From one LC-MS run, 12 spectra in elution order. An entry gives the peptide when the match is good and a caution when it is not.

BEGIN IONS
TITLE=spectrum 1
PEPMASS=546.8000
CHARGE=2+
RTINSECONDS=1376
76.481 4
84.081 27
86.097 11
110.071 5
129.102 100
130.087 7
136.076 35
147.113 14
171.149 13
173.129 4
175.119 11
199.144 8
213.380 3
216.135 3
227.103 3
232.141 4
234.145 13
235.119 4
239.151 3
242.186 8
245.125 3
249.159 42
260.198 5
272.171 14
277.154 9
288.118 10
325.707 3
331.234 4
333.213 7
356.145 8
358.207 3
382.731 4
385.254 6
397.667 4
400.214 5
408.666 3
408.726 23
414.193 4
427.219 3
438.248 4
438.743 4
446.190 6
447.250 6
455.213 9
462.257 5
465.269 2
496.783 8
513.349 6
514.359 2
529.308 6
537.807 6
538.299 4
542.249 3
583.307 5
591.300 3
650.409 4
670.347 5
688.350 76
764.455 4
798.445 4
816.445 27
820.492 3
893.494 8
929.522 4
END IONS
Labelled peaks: 147.113 y1+ +K, 234.145 y2+ +S, 333.213 y3+ +V, 462.257 y4+ +E, 591.300 y5+ +E, 688.350 y6+ +P, 816.445 y7+ +K, 408.726 y7++, 929.522 y8+ +L, 465.269 y8++, 277.154 b2+ +YL, 129.102 y1-H2O+, 130.087 y1-NH3+, 216.135 y2-H2O+, 670.347 y6-H2O+, 400.214 y7-NH3++, 249.159 a2+, 227.103 PE internal, 242.186 LK internal, 356.145 PEE internal, 455.213 PEEV internal, 84.081 immonium K-NH3, 86.097 immonium L/I, 136.076 immonium Y
Possible identities:
  YLKPEEVSK: 99%

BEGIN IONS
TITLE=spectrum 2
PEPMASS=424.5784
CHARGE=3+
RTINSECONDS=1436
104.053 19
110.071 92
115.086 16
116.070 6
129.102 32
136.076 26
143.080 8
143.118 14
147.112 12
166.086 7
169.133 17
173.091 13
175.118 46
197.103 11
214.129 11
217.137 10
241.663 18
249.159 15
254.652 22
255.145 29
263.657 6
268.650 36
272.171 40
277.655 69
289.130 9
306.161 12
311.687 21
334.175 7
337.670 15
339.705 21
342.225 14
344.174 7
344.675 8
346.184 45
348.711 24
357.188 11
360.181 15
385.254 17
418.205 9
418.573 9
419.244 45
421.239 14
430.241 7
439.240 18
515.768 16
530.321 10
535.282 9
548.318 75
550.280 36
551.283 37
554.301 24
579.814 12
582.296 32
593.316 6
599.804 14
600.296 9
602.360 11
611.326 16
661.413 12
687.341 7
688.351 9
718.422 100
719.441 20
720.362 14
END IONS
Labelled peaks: 175.118 y1+ +R, 272.171 y2+ +P, 385.254 y3+ +I, 548.318 y4+ +Y, 718.422 y6+ +GI, 214.129 b2+ +GR, 342.225 b3+ +K, 554.301 b5+ +PN[Deamidated], 277.655 b5++, 611.326 b6+ +G, 255.145 y2-NH3+, 197.103 b2-NH3+, 268.650 b5-H2O++, 593.316 b6-H2O+, 418.573 p-H2O+++, 334.175 GIY internal, 136.076 immonium Y
Possible identities:
  GRKPN[Deamidated]GIYIPR: 98%

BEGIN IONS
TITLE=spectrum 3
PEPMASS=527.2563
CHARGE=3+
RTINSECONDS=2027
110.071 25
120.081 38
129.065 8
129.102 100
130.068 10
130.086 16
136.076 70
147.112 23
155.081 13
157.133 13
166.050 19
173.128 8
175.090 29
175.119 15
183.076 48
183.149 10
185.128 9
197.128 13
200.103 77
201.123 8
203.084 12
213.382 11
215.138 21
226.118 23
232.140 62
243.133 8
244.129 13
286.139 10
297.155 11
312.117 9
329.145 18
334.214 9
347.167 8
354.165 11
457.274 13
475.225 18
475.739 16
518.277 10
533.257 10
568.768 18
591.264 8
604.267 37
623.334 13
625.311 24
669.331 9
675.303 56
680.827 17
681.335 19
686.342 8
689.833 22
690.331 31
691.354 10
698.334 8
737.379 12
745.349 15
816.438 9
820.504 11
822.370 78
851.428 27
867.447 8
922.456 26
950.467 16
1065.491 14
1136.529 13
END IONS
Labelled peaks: 175.119 y1+ +R, 232.140 y2+ +G, 347.167 y3+ +D, 475.225 y4+ +Q, 604.267 y5+ +E, 675.303 y6+ +A, 822.370 y7+ +F, 950.467 y8+ +K, 475.739 y8++, 1065.491 y9+ +D, 1136.529 y10+ +A, 568.768 y10++, 625.311 y11++ +L, 689.833 y12++ +E, 200.103 b2+ +AQ, 329.145 b3+ +E, 680.827 y12-H2O++, 745.349 y13-NH3++, 183.076 b2-NH3+, 312.117 b3-NH3+, 157.133 LA-CO internal, 185.128 LA internal, 215.138 EL-CO internal, 243.133 EL internal, 244.129 DK internal, 120.081 immonium F, 690.331 y12++ iso1
Possible identities:
  AQELADKFAEQDGR as its M+2 isotope: 99%

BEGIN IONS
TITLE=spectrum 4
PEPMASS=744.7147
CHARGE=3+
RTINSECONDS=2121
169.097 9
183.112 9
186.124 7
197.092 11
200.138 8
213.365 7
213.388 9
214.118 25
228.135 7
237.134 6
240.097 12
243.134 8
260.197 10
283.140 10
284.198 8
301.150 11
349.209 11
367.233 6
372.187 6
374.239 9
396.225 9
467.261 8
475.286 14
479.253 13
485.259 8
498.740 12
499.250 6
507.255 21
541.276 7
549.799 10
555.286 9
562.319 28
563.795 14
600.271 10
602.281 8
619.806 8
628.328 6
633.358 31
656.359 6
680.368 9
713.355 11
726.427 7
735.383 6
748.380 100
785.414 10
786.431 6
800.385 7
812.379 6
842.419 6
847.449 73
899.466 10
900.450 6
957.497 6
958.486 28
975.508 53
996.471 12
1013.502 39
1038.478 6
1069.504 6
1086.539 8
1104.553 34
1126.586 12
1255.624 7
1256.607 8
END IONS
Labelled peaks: 260.197 y2+ +IK, 374.239 y3+ +N, 475.286 y4+ +T, 562.319 y5+ +S, 633.358 y6+ +A, 748.380 y7+ +D, 847.449 y8+ +V, 975.508 y9+ +Q, 1104.553 y10+ +E, 214.118 b2+ +VN, 301.150 b3+ +S, 785.414 b7+, 899.466 b9+ +GG, 1013.502 b10+ +N, 507.255 b10++, 1126.586 b11+ +L, 563.795 b11++, 1255.624 b12+ +E, 957.497 y9-H2O+, 958.486 y9-NH3+, 479.253 y9-H2O++, 1086.539 y10-H2O+, 900.450 y17-NH3++, 197.092 b2-NH3+, 283.140 b3-H2O+, 396.225 b4-H2O+, 996.471 b10-NH3+, 498.740 b10-NH3++, 555.286 b11-NH3++, 619.806 b12-NH3++, 186.124 a2+, 200.138 NL-CO internal, 228.135 NL internal, 243.134 LE internal, 372.187 KNE internal
Possible identities:
  VNSLKNEGGNLEQVDASTNIK as its M+2 isotope: 99%

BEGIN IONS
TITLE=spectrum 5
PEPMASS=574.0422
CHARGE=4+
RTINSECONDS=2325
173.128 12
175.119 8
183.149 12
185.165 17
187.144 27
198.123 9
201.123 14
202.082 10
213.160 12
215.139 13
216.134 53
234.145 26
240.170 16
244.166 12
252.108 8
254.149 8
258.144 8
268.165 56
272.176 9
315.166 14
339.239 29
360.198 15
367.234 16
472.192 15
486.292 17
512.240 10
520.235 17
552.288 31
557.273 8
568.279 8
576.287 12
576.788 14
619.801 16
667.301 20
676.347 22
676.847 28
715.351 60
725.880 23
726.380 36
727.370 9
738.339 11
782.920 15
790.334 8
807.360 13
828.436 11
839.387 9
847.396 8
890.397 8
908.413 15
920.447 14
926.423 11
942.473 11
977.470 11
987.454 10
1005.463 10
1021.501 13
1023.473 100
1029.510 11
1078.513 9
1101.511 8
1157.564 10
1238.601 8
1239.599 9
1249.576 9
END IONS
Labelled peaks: 244.166 y2+ +PK, 552.288 y5+ +GHN, 715.351 y6+ +Y, 828.436 y7+ +I, 942.473 y8+ +N, 1029.510 y9+ +S, 1157.564 y11+ +GA, 215.139 b2+ +IT, 1021.501 b9+, 254.149 b3-H2O+, 187.144 a2+
Possible identities:
  ITGVDREYSIGASNIYGHNPK as its M+2 isotope: 90%

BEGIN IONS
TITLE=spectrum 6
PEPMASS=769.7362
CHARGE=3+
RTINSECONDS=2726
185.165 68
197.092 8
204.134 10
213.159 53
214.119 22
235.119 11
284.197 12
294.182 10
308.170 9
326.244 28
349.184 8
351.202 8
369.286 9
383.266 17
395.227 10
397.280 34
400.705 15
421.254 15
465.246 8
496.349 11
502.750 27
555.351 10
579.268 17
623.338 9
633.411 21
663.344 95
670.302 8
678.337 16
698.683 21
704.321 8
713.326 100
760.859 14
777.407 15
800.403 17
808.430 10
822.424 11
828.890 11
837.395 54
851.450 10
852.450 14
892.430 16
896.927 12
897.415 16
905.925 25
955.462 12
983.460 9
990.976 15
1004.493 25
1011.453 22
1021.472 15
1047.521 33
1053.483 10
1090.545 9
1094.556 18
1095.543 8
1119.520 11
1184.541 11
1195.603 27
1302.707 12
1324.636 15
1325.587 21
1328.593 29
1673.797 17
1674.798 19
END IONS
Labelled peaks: 204.134 y2+ +GK, 351.202 y3+ +F, 465.246 y4+ +N, 663.344 y6+ +PT, 800.403 y7+ +H, 400.705 y7++, 1004.493 y9+ +GF, 502.750 y9++, 1119.520 y10+ +D, 1673.797 y15+, 837.395 y15++, 905.925 y16++ +H, 955.462 y17++ +V, 990.976 y18++ +A, 1047.521 y19++ +L, 698.683 y19+++, 213.159 b2+ +VI, 326.244 b3+ +L, 397.280 b4+ +A, 496.349 b5+ +V, 633.411 b6+ +H, 1302.707 b12+, 822.424 b15++ +GFH, 828.890 y15-NH3++, 896.927 y16-H2O++, 897.415 y16-NH3++, 1095.543 y20-NH3++, 185.165 a2+, 369.286 a4+, 235.119 HP internal, 284.197 LAV internal, 308.170 AVH internal, 421.254 LAVH internal, 670.302 PDKDVD internal, 1674.798 y15+ iso1
Possible identities:
  VILAVHPDKDVDGFHPTNFGK as its M+1 isotope: 99%

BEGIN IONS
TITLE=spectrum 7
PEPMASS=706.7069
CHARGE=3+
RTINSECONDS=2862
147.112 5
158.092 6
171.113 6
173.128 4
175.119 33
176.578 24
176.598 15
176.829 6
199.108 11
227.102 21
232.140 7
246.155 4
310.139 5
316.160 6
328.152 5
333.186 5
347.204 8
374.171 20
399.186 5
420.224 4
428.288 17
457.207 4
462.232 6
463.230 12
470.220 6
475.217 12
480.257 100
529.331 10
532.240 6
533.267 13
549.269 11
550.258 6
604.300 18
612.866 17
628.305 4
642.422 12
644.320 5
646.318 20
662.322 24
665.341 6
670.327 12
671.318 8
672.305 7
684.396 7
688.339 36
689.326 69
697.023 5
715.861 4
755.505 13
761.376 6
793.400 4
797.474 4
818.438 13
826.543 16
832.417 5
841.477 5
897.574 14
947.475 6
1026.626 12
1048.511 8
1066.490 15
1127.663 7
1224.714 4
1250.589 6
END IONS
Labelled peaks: 175.119 y1+ +R, 347.204 y3+ +AT, 462.232 y4+ +D, 533.267 y5+ +A, 604.300 y6+ +A, 818.438 y8+ +LT, 947.475 y9+ +E, 1048.511 y10+ +T, 1250.589 y12+ +N[Deamidated]S, 684.396 b7+, 797.474 b8+ +I, 688.339 y7-NH3+, 158.092 a2+, 428.288 KVLS internal
Possible identities:
  ANKVLSAIAN[Deamidated]STELTAADATR: 85%

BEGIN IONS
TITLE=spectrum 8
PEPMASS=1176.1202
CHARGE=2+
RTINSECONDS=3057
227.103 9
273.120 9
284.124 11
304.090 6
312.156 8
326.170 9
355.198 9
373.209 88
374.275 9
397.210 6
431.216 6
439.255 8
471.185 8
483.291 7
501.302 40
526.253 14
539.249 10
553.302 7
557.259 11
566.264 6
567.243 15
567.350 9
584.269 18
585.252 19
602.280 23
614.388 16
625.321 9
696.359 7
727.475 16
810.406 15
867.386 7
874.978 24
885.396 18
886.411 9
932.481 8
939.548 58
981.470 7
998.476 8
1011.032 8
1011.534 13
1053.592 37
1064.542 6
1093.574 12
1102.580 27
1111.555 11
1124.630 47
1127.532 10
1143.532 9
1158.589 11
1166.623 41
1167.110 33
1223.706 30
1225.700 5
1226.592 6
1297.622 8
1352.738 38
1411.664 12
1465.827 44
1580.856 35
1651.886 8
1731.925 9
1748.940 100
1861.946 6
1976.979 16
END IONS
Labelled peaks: 373.209 y3+ +PEK, 501.302 y4+ +K, 614.388 y5+ +I, 727.475 y6+ +I, 939.548 y8+ +PD, 1053.592 y9+ +N, 1124.630 y10+ +A, 1223.706 y11+ +V, 1352.738 y12+ +E, 1465.827 y13+ +L, 1580.856 y14+ +D, 1651.886 y15+ +A, 1748.940 y16+ +P, 874.978 y16++, 1011.032 y19++ +TGN, 431.216 b4+, 602.280 b6+ +GN, 885.396 b9+ +PAD, 998.476 b10+ +L, 1127.532 b11+ +E, 1226.592 b12+ +V, 1297.622 b13+ +A, 1411.664 b14+ +N, 355.198 y3-H2O+, 483.291 y4-H2O+, 1731.925 y16-NH3+, 312.156 b3-H2O+, 584.269 b6-H2O+, 585.252 b6-NH3+, 867.386 b9-H2O+, 981.470 b10-NH3+, 1166.623 p-H2O++, 1167.110 p-NH3++, 227.103 PE internal, 273.120 TGN internal, 284.124 PAD internal, 326.170 PDI internal, 397.210 PADL internal, 439.255 PDII internal, 526.253 PADLE internal, 567.350 PDIIK internal, 625.321 PADLEV internal, 1011.534 y19++ iso1
Possible identities:
  LSETGNPADLEVANPDIIKPEK as its M+1 isotope: 99%

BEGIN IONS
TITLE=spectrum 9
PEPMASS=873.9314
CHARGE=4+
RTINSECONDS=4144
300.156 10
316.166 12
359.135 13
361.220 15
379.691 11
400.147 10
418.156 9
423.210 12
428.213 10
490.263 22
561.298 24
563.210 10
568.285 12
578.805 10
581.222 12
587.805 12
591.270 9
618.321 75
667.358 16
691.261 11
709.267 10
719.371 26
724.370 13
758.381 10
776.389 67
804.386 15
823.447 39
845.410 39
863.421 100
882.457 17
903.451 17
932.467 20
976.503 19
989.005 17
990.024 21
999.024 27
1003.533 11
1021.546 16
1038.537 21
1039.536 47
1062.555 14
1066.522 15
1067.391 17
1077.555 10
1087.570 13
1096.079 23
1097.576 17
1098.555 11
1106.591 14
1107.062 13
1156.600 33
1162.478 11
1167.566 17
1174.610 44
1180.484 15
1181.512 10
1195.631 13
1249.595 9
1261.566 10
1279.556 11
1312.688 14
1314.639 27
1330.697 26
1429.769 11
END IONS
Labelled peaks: 361.220 y3+ +VSR, 490.263 y4+ +E, 561.298 y5+ +A, 618.321 y6+ +G, 719.371 y7+ +T, 776.389 y8+ +G, 863.421 y9+ +S, 976.503 y10+ +I, 1077.555 y11+ +T, 1174.610 y12+ +P, 587.805 y12++, 1330.697 y14+ +GV, 1429.769 y15+ +V, 999.024 y20++, 418.156 b5+, 581.222 b6+ +Y, 1067.391 b10+, 1180.484 b11+ +L, 1279.556 b12+ +V, 1314.639 b25++, 758.381 y8-H2O+, 379.691 y8-H2O++, 845.410 y9-H2O+, 423.210 y9-H2O++, 1156.600 y12-H2O+, 578.805 y12-H2O++, 1312.688 y14-H2O+, 990.024 y20-H2O++, 1097.576 y22-H2O++, 400.147 b5-H2O+, 563.210 b6-H2O+, 691.261 b7-H2O+, 1162.478 b11-H2O+, 1261.566 b12-H2O+, 1249.595 b24-NH3++, 300.156 AEV internal, 359.135 GWD internal, 568.285 PAVYH internal, 667.358 PAVYHV internal
Possible identities:
  GSASDYQGWDLVNTPAVYHVGVPTISGTGAEVSR as its M+2 isotope: 80%
  GSASDYQGWDLVN[Deamidated]TPAVYHVGVPTISGTGAEVSR as its M+1 isotope: 15%
Deamidation and a 13C precursor both add about 1 Da.

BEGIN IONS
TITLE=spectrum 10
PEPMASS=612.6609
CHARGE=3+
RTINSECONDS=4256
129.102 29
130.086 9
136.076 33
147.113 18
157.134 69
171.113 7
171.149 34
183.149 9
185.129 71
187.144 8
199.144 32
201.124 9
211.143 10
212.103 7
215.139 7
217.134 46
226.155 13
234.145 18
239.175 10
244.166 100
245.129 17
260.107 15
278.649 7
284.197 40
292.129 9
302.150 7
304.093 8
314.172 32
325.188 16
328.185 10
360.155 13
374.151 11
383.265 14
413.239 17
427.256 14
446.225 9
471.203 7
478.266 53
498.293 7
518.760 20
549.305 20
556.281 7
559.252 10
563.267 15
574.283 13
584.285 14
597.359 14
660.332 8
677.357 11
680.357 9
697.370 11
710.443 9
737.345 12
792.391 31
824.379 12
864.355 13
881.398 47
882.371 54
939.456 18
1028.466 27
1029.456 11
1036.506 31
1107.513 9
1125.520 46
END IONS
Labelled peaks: 147.113 y1+ +K, 244.166 y2+ +P, 446.225 y4+ +SD, 574.283 y5+ +Q, 737.345 y6+ +Y, 824.379 y7+ +S, 881.398 y8+ +G, 1028.466 y9+ +F, 1125.520 y10+ +P, 563.267 y10++, 185.129 b2+ +AL, 284.197 b3+ +V, 383.265 b4+ +V, 597.359 b6+ +VD, 710.443 b7+ +L, 129.102 y1-H2O+, 130.086 y1-NH3+, 226.155 y2-H2O+, 1107.513 y10-H2O+, 157.134 a2+, 171.149 VV-CO internal, 183.149 LP-CO internal, 199.144 VV internal, 211.143 LP internal, 217.134 PF-CO internal, 245.129 PF internal, 292.129 YQ internal, 302.150 PFG internal, 314.172 VVD internal, 328.185 VDL internal, 413.239 VVVD internal, 427.256 VVDL internal, 136.076 immonium Y
Possible identities:
  ALVVVDLPFGSYQSDPK as its M+1 isotope: 99%

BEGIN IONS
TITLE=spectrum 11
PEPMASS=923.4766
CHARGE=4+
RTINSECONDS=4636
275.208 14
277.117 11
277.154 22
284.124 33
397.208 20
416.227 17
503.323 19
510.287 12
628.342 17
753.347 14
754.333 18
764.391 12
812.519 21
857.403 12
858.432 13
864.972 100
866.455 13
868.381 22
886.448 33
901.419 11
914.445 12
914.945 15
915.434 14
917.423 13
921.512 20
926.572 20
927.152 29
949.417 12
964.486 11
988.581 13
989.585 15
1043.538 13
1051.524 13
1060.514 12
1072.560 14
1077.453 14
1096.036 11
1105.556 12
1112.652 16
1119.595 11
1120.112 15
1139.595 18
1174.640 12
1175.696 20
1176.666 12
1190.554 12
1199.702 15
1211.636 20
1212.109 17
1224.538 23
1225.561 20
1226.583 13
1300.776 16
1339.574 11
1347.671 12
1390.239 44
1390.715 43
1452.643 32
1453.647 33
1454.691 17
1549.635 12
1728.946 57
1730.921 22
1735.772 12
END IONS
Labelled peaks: 275.208 y2+ +KK, 503.323 y4+ +LD, 812.519 y7+ +PLV, 926.572 y8+ +N, 1112.652 y10+ +SV, 1199.702 y11+ +S, 1728.946 y16+, 864.972 y16++, 921.512 y17++ +I, 1119.595 y21++, 1105.556 y31+++, 1190.554 b11+, 1452.643 b13+ +FD, 1735.772 b16+ +PGE, 868.381 b16++, 284.124 PGE internal, 397.208 PGEI internal, 1453.647 b13+ iso1
Possible identities:
  LDFGASGIHYEFDPGEIIPTTETSSVNPLVLDKK as its M+1 isotope: 90%

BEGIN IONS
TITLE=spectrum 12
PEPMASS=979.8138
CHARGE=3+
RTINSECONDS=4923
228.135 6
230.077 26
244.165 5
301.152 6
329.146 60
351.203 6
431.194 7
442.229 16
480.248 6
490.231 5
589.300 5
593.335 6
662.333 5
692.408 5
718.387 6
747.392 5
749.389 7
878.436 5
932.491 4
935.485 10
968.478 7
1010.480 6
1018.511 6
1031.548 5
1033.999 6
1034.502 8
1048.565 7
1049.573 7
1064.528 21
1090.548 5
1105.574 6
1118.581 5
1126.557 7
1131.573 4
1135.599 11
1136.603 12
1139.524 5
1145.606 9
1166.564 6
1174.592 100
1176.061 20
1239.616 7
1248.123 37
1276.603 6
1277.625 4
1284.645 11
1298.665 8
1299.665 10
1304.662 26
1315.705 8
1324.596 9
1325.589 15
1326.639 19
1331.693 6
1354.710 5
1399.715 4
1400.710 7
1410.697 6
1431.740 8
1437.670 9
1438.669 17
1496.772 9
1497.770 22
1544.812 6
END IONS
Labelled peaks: 1064.528 y9+, 1276.603 y11+ +PD, 968.478 y16++, 1033.999 y17++ +M, 1090.548 y18++ +L, 1174.592 y20++ +PA, 1248.123 y21++ +F, 1304.662 y22++ +L, 230.077 b2+ +ND, 329.146 b3+ +V, 442.229 b4+ +L, 589.300 b5+ +F, 1239.616 y21-NH3++, 301.152 a3+, 1034.502 y17++ iso1
Possible identities:
  NDVLFPALMNEIFRPDWFGGTQNVR as its M+1 isotope: 90%

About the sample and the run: The sample material stems from Maribacter sp. MAR_2009_72. Conditions of this sample: strain: MAR_2009_72 (DSM 29384); material: cells; medium: HaHa_100V with 0.3 g/L casamino acids; treatment: galactose; dose: 2 g/L; time: harvest at OD600 0.25. Digest: trypsin. Acquisition: HCD on Q Exactive HF.